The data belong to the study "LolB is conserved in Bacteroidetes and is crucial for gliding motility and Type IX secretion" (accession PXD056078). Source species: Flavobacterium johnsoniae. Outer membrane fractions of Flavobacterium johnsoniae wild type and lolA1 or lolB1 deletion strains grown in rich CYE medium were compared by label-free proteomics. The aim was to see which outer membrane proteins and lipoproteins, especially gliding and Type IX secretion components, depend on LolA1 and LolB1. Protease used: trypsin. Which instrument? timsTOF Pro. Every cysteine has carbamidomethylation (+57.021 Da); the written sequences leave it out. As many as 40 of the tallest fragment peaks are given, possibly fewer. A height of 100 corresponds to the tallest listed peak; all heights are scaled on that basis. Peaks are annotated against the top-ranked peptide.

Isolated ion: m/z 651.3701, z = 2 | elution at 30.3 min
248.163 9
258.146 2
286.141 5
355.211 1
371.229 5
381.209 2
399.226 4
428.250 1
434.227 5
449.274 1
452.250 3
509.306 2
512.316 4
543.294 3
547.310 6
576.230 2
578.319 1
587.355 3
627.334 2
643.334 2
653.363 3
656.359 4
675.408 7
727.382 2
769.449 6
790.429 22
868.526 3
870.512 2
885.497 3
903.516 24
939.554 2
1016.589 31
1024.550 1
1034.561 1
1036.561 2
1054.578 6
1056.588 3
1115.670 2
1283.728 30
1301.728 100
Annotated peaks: 248.16: y2+, 258.15: a3+, 286.14: b3+, 371.23: a4+, 381.21: b4-H2O+, 399.23: b4+, 428.25: internal DKIA, 434.23: y4+, 512.32: b5+, 547.31: y5+, 578.32: b11++, 627.33: b6+, 675.41: y6+, 790.43: y7+, 868.53: b8+, 885.50: y8-H2O+, 903.52: y8+, 939.55: b9+, 1016.59: y9+, 1036.56: b10-H2O+, 1054.58: b10+, 1115.67: y10+, 1301.73: prec+
Ranked matches:
#1 EGVLIDKIADTK	confident, 99%
Formula: C57H100N14O20
Precursor error: +1.4 ppm
Matched intensity: 78%
Cleavages seen: 10 of 11
Neutral mass: 1300.726 Da
Residues the ladder does not order: E1-G2